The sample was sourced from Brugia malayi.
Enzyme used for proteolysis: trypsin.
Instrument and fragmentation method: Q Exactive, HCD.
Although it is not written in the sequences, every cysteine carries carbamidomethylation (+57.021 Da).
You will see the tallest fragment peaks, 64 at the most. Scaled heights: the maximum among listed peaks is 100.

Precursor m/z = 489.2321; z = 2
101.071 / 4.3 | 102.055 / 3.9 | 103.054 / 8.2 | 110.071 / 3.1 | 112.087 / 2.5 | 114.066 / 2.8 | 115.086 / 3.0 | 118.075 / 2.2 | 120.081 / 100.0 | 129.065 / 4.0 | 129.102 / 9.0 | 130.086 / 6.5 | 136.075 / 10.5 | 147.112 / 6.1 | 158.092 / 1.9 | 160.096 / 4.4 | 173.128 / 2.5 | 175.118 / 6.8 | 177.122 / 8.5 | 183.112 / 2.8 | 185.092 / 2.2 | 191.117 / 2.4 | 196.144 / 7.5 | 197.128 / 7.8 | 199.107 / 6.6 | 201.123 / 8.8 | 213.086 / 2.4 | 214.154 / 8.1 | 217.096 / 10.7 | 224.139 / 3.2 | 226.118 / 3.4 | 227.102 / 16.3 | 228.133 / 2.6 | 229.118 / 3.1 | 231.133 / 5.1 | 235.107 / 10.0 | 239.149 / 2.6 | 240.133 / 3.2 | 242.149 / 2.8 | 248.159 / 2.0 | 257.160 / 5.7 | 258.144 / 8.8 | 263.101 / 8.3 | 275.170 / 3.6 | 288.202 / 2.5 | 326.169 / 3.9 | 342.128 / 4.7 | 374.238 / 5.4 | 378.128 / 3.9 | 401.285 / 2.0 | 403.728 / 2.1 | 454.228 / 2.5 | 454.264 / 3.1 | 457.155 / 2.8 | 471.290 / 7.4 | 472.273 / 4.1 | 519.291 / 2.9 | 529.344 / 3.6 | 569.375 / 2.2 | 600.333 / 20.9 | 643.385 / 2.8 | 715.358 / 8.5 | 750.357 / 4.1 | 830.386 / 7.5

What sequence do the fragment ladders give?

Converting the precursor at m/z 489.2321 (2+) to neutral mass gives 976.450 Da.

y ladder as read from the C-terminus, with water plus a proton (19.018) as the base:
y1 147.112: +128.094 = K
y2 275.170: +128.058 = Q
y3 374.238: +99.068 = V
y5 600.333: +226.095 = a mass that would fit E + P
y6 715.358: +115.025 = D
y7 830.386: +115.028 = D
From the last y ion to the whole peptide (MH+): 147.07 = F

b ladder, read from the N-terminal end, beginning with a proton (1.007):
b2 263.101: +262.094 = a mass that would fit D + F, or M + M
b3 378.128: +115.027 = D

Together the steps give FDD<gap 226.095>VQK, with each open stretch written as its mass.

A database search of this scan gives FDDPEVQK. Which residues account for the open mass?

PE accounts for the 226.095 gap (calc. 226.095).
Peptide mass: 976.450 Da (calculated).

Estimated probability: 99%
Identified fragments:
mz,ion
101.071,Q immonium
102.055,E immonium
120.081,F immonium
129.102,y1-H2O
130.086,y1-NH3
147.112,y1
185.092,internal-DP-CO
199.107,internal-PE-CO
201.123,internal-EV-CO
213.086,internal-DP
227.102,internal-PE
228.133,internal-VQ
229.118,internal-EV
235.107,a2
257.160,y2-H2O
258.144,y2-NH3
263.101,b2
275.170,y2
326.169,internal-PEV
342.128,internal-DPE
374.238,y3
378.128,b3
454.228,internal-PEVQ
457.155,internal-DDPE
600.333,y5
715.358,y6
830.386,y7